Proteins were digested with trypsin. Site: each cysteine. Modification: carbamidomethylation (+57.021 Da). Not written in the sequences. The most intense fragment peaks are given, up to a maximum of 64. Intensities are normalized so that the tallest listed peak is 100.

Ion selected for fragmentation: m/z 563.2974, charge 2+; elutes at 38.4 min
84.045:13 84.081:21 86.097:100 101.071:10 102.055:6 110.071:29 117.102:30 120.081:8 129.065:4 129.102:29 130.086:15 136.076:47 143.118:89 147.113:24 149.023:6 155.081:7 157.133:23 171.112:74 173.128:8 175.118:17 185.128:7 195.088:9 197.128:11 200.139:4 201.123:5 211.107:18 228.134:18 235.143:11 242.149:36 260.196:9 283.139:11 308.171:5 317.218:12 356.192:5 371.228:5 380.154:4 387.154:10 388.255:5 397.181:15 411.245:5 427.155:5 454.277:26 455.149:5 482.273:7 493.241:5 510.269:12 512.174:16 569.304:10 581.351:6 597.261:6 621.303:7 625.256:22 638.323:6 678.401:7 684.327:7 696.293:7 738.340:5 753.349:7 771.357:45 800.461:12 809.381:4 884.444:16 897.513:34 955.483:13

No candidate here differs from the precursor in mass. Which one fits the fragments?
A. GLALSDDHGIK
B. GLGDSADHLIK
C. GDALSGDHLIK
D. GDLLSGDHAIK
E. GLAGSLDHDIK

A, that is, GLALSDDHGIK. Matching b and y ions: 12 for A, 5 for B, 2 for C, 2 for D and 6 for E.

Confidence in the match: 99%
Peak labels: immonium K-NH3 84.081 | immonium L/I 86.097 | immonium H 110.071 | y1-H2O+ 129.102 | y1-NH3+ 130.086 | a2+ 143.118 | y1+ 147.113 | int LA-CO 157.133 | b2+ 171.112 | int LS-CO 173.128 | int LA 185.128 | int HG 195.088 | int LS 201.123 | b3+ 242.149 | y2+ 260.196 | int HGI 308.171 | y3+ 317.218 | y4+ 454.277 | int SDDH 455.149 | y5+ 569.304 | y6+ 684.327 | y7-H2O+ 753.349 | y7+ 771.357 | b8+ 809.381 | y8+ 884.444 | y9+ 955.483
Probably co-isolated: VQPGQNIQLK [z=2] - b2+ 228.134 | y3+ 388.255 | b5+ 510.269 | y7+ 800.461 | y8+ 897.513